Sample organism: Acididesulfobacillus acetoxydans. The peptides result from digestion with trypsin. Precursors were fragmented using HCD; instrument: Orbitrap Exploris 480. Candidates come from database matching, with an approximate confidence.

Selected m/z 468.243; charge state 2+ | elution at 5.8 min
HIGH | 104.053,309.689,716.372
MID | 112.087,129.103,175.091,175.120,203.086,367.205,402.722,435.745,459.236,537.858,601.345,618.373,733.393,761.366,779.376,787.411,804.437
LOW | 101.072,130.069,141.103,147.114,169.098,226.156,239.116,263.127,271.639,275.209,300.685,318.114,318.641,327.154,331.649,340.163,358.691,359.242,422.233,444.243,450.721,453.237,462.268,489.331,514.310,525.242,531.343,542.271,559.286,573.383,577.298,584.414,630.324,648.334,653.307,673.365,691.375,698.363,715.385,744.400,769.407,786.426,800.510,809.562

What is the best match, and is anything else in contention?
1. MADSSLRR, very high

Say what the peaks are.
104.053 M immonium, 112.087 R-NH3 immonium, 175.091 a2, 175.120 y1, 203.086 b2, 300.685 y5-H2O^2, 309.689 y5^2, 318.114 b3, 358.691 y6-NH3^2, 367.205 y6^2, 402.722 y7^2, 459.236 precursor-H2O^2, 514.310 y4-NH3, 531.343 y4, 601.345 y5-NH3, 618.373 y5, 715.385 y6-H2O, 716.372 y6-NH3, 733.393 y6, 761.366 b7, 786.426 y7-H2O, 787.411 y7-NH3, 804.437 y7
Likely interfering peptide: THTANQAAPPAPKPIVKK, 4+, precursor 468.02. Ions: 147.114 y1, 239.116 b2, 275.209 y2, 340.163 b3, 525.242 b5, 584.414 y5, 653.307 b6, 809.562 y7